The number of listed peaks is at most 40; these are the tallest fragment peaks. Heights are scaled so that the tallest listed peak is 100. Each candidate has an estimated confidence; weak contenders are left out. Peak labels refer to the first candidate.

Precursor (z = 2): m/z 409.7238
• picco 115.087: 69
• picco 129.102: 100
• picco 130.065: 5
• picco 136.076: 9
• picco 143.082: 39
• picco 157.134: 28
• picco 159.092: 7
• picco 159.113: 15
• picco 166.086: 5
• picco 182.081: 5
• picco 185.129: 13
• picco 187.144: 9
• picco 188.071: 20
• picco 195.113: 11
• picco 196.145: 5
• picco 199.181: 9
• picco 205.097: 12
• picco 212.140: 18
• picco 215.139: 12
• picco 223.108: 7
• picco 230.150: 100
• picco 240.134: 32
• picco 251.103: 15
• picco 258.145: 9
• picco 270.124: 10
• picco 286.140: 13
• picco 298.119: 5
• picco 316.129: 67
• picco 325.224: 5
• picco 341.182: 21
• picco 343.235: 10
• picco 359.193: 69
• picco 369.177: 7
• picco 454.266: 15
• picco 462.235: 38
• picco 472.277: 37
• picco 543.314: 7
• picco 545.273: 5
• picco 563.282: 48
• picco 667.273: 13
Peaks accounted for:
205.097 → y1 +W
462.235 → y3 +KE
563.282 → y4 +T
143.082 → b2 +AA
316.129 → y2-H2O
545.273 → y4-H2O
115.087 → a2
325.224 → internal-ITK-H2O
341.182 → internal-TKE-H2O
343.235 → internal-ITK
359.193 → internal-TKE
472.277 → internal-ITKE
159.092 → imm. W
Top candidate: AAITKEW [98%]
Mods: none
Formula: C38H59N9O11
Monoisotopic mass: 817.4334 Da
Share of listed intensity explained: 46%
Backbone bonds with an ion: 4 of 6
Observed mass: 817.433 Da
Stretches of unproven order: K5-E6

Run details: organism=Caenorhabditis elegans. Sample conditions: strain: syp-4::ha(ie29); gfp::cosa-1(meIs8); genotype: HA-tagged SYP-4, GFP-tagged COSA-1; material: meiotic nuclei from germline; time: young adult (48 hours after L1); medium: peptone-enriched nematode growth medium with E. coli OP50; treatment: bait: anti-HA antibody (SYP-4::HA); extract: anti-HA immunoprecipitation, in-gel digestion. Peptides were produced with chymotrypsin as the protease.